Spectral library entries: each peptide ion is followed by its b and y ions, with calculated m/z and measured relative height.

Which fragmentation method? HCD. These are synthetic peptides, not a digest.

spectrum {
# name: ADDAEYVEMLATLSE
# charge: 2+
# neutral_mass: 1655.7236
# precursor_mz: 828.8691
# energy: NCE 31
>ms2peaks
148.060 Th, 54 <y1>
187.071 Th, 26 <b2>
235.092 Th, 100 <y2>
302.098 Th, 29 <b3>
348.177 Th, 10 <y3>
373.135 Th, 13 <b4>
449.224 Th, 8 <y4>
502.178 Th, 19 <b5>
520.261 Th, 7 <y5>
633.345 Th, 4 <y6>
665.241 Th, 21 <b6>
764.310 Th, 14 <b7>
893.352 Th, 18 <b8>
1024.393 Th, 19 <b9>
1137.477 Th, 12 <b10>
1208.514 Th, 4 <b11>
}

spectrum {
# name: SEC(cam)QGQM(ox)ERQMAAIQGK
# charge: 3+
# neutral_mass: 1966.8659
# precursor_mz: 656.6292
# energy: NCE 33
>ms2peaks
147.113 Th, 25 <y1>
204.134 Th, 55 <y2>
217.082 Th, 65 <b2>
332.193 Th, 45 <y3>
377.113 Th, 25 <b3>
445.277 Th, 25 <y4>
501.779 Th, 15 <y9²⁺>
516.314 Th, 20 <y5>
566.301 Th, 5 <y10²⁺>
587.351 Th, 20 <y6>
639.818 Th, 20 <y11²⁺>
703.848 Th, 15 <y12²⁺>
732.358 Th, 100 <y13²⁺>
796.388 Th, 40 <y14²⁺>
876.403 Th, 60 <y15²⁺>
}

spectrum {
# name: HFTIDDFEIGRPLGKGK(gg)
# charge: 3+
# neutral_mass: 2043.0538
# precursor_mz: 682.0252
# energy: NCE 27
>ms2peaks
261.156 Th, 12 <y1>
285.135 Th, 68 <b2>
318.177 Th, 14 <y2>
386.182 Th, 6 <b3>
446.272 Th, 3 <y3>
463.780 Th, 2 <y8²⁺>
499.266 Th, 3 <b4>
503.294 Th, 6 <y4>
520.322 Th, 8 <y9²⁺>
614.293 Th, 4 <b5>
658.378 Th, 26 <y11²⁺>
666.323 Th, 5 <b11²⁺>
713.430 Th, 12 <y6>
715.891 Th, 15 <y12²⁺>
729.320 Th, 10 <b6>
771.391 Th, 2 <b13²⁺>
773.405 Th, 17 <y13²⁺>
829.947 Th, 22 <y14²⁺>
863.949 Th, 7 <b15²⁺>
876.389 Th, 3 <b7>
880.471 Th, 100 <y15²⁺>
892.460 Th, 6 <b16²⁺>
926.553 Th, 13 <y8>
954.005 Th, 55 <y16²⁺>
1005.431 Th, 7 <b8>
1039.637 Th, 7 <y9>
1168.680 Th, 6 <y10>
1545.802 Th, 2 <y13>
}